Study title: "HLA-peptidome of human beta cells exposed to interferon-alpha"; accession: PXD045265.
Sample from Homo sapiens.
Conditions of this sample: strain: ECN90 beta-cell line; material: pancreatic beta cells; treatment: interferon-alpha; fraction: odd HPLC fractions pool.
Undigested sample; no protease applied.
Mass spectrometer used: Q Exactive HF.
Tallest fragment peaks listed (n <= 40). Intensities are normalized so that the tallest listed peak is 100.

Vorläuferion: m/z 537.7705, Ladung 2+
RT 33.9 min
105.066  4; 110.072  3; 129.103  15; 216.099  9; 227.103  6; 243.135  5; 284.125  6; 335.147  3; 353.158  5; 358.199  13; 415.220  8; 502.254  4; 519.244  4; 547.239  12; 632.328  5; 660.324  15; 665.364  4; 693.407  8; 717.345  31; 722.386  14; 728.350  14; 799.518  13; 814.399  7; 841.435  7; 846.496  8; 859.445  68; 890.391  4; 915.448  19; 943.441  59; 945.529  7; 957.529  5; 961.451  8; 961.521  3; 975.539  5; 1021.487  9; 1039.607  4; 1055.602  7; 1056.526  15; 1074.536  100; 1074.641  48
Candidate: SQHGHLGPEL [99%]
PTMs: none
Formula: C46H71N15O15
Calculated mass: 1073.5254 Da
Precursor error: +1.0 ppm
Share of listed intensity explained: 69%
Backbone bonds with an ion: 8 of 9
Protein match: Catenin delta-2 (CTNND2, Q9UQB3)
Protein positions: 401-410
Measured neutral mass: 1073.526 Da
Order not fixed by the main ion series: S1-Q2
Matched peaks: 110.072 -> immonium H, 216.099 -> b2, 227.103 -> internal PE, 243.135 -> y2-H2O, 284.125 -> internal GPE, 335.147 -> b3-H2O, 353.158 -> b3, 358.199 -> y3, 415.220 -> y4, 519.244 -> a5, 547.239 -> b5, 632.328 -> a6, 660.324 -> b6, 665.364 -> y6, 717.345 -> b7, 722.386 -> y7, 814.399 -> b8, 841.435 -> y8-H2O, 859.445 -> y8, 915.448 -> a9, 943.441 -> b9, 1074.536 -> prec